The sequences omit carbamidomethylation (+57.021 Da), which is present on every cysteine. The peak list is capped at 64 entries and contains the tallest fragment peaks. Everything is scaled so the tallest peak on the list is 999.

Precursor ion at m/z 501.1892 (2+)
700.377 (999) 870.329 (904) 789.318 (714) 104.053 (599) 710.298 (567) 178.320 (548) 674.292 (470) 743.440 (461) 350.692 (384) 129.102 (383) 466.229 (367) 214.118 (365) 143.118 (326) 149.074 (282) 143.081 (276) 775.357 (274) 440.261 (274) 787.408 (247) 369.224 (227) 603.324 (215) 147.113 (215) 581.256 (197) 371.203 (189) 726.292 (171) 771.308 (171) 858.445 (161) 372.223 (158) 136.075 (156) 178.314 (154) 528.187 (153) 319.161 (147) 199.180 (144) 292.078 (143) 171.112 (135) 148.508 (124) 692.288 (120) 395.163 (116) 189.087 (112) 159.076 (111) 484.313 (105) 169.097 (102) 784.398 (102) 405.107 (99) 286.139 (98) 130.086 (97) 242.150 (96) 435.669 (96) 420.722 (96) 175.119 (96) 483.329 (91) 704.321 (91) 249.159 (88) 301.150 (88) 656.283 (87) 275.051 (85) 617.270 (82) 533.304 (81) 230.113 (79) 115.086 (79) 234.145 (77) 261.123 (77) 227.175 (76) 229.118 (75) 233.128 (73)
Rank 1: MCEDFGDK (almost certain)
Mods: only the fixed ones; Calculated monoisotopic mass: 1000.3630 Da; Precursor error: +0.8 ppm; Explained intensity: 29%; Bond coverage: 6 of 7; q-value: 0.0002; Stretches of unproven order: G6-D7
Annotation:
104.053 → imm. M
129.102 → y1-H2O
130.086 → y1-NH3
147.113 → y1
292.078 → b2
301.150 → y3-H2O
319.161 → y3
405.107 → int. CED
435.669 → y7++
466.229 → y4
581.256 → y5
692.288 → y6-H2O
710.298 → y6
870.329 → y7

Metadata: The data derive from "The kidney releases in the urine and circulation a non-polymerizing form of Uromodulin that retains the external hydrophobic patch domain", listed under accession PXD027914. Conditions of this sample: organism: Homo sapiens; method: Orbitrap Fusion Lumos, trypsin digest, EThcD. The protease here was trypsin. Fragmentation method: HCD.